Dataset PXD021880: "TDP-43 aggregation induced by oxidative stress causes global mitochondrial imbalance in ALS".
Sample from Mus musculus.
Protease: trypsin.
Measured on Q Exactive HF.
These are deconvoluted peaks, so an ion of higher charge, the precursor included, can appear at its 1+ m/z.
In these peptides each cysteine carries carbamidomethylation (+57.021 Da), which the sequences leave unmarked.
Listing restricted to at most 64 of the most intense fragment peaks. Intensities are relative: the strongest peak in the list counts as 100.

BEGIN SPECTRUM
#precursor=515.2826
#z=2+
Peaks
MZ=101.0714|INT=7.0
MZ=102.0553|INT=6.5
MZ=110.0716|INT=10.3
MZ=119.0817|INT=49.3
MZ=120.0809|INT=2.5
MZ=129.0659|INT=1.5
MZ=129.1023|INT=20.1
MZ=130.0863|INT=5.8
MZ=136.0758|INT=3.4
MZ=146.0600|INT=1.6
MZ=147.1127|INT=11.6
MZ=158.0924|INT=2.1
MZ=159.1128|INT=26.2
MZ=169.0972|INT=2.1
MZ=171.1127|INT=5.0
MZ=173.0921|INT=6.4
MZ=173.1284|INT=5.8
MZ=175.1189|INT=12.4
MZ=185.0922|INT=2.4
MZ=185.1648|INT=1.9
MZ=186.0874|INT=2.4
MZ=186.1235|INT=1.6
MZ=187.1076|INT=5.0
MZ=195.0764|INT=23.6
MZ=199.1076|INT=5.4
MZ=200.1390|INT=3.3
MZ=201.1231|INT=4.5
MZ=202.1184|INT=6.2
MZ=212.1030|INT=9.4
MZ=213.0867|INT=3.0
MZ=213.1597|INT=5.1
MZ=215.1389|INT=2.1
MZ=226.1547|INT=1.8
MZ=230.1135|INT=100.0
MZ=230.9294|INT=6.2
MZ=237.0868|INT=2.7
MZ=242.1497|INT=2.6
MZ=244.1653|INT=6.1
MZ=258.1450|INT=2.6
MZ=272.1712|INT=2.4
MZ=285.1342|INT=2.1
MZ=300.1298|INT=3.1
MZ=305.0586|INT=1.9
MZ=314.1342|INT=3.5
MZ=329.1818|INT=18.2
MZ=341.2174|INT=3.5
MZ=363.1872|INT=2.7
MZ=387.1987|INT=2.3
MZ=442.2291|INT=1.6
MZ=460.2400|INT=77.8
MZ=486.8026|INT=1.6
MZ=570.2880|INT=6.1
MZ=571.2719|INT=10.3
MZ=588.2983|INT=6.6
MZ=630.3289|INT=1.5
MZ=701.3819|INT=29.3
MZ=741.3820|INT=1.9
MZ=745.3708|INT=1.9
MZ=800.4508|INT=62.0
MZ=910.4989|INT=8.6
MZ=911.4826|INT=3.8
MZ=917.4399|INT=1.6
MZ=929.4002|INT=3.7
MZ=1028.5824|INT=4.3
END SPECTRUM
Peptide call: TQVLQPSEK
Match confidence: 0.99
Modifications: none
Formula: C44H76N12O16
Calculated monoisotopic mass: 1028.5502 Da
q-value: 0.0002
Protein: Mitochondrial inner membrane m-AAA protease component AFG3L1 (Afg3l1, Q920A7)
Protein's organism: Mus musculus
Measured neutral mass: 1028.551 Da
Residues whose order the peaks leave open: T1-Q2, S7-E8
Assigned peaks: b2+ = 230.1135, y4+ = 460.2400, y7+ = 800.4508, y6+ = 701.3819, y1-H2O+ = 129.1023, b3+ = 329.1818, y1+ = 147.1127, y5-NH3+ = 571.2719, b2-H2O+ = 212.1030, y8-H2O+ = 910.4989, imm. Q = 101.0714, y5+ = 588.2983, imm. E = 102.0553, a2+ = 202.1184, y5-H2O+ = 570.2880, y1-NH3+ = 130.0863, int. VL = 213.1597, y8-NH3+ = 911.4826, int. PSE = 314.1342, int. QVL = 341.2174, b2-NH3+ = 213.0867, y3+ = 363.1872, int. LQ = 242.1497, y2-H2O+ = 258.1450, int. PS = 185.0922, int. VL-CO = 185.1648, y4-H2O+ = 442.2291